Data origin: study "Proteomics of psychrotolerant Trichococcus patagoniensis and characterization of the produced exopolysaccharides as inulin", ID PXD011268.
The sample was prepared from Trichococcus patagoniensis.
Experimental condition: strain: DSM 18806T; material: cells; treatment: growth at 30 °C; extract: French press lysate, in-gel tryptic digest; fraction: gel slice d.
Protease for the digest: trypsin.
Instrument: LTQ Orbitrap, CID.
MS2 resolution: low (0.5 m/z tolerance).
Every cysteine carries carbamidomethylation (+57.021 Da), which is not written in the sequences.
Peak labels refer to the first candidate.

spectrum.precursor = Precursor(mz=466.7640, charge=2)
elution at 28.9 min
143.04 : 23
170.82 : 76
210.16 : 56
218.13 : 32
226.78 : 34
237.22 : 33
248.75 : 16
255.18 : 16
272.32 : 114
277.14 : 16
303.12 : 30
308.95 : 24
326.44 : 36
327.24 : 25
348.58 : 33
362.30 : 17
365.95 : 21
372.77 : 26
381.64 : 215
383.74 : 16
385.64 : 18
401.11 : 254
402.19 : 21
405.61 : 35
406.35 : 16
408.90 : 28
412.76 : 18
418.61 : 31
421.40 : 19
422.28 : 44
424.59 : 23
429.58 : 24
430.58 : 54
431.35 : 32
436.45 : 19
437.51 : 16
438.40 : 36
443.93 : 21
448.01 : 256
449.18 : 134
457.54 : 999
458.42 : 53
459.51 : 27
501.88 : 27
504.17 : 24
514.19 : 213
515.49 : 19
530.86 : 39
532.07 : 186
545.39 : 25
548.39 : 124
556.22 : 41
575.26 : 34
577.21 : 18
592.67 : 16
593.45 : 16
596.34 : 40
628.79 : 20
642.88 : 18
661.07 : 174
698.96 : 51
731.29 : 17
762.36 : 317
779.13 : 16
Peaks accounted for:
y3: 401.11
y4: 514.19
y6: 762.36
y6^2+: 381.64
b5: 532.07
a2: 143.04
y2 or b3: 272.32
b6 or y5: 661.07
p-H2O^2+: 457.54
y3 isotope: 402.19
Match: AVTFLEPR
Probability: 99%
Modifications: none; Theoretical neutral mass: 931.5127 Da; Cleavages seen: 3 of 7; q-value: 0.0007; Taxon: Trichococcus patagoniensis; Order not shown by the fragments: A1-V2, T3-F4, E6-R8